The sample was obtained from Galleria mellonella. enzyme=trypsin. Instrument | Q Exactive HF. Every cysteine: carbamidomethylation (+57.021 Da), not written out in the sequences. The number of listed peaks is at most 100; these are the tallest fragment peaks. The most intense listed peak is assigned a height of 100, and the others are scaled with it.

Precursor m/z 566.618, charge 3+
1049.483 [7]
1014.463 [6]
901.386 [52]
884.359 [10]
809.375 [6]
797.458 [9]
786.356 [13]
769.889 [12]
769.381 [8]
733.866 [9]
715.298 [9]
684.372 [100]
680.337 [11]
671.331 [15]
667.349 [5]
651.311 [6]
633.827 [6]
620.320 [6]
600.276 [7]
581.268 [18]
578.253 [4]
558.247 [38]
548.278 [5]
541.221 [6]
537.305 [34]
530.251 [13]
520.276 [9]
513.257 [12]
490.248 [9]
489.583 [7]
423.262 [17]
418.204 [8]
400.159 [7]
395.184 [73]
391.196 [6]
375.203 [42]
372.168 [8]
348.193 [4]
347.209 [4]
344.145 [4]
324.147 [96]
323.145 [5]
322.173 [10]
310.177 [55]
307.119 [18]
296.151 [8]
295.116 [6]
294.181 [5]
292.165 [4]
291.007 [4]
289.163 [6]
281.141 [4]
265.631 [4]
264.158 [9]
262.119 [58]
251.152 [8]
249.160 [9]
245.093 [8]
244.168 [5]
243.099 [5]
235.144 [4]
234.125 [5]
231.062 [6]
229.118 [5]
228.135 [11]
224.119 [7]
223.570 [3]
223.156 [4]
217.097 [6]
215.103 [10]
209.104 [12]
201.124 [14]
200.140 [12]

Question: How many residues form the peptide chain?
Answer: The peptide is 13 residues long.

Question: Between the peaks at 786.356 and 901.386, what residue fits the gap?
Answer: Observed difference: 115.030. Matching residue: aspartate (D). Residue mass: 115.027.

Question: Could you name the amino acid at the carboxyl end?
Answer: Lysine [K].

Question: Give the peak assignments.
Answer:
mz,ion
310.177,y2
423.262,y3
537.305,y4
684.372,y5
797.458,y6
324.147,b2
395.184,b3
558.247,b4
671.331,b5
786.356,b6
901.386,b7
1014.463,b8
581.268,b9^2
292.165,y2-18
520.276,y4-17
667.349,y5-17
296.151,a2
530.251,a4
200.140,int. NL-28
201.124,int. ID-28
209.104,int. HA
228.135,int. NL
229.118,int. ID
231.062,int. DD
234.125,int. FN-28
262.119,int. FN
344.145,int. IDD
348.193,int. AYI
372.168,int. HAY
375.203,int. IFN
391.196,int. NLY

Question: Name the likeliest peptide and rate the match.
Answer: WHAYIDDIFNLYK
Match confidence: 99%

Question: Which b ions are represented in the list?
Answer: b2, b3, b4, b5, b6, b7, b8 and b9.

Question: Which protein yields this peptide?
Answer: tyrosinase (Q964D5), residues 404 to 416; the same sequence is also encoded elsewhere (other genes: 1).

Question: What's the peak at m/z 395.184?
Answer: mz=395.184; ion=b3; description=the first 3 residues (WHA), charge 1+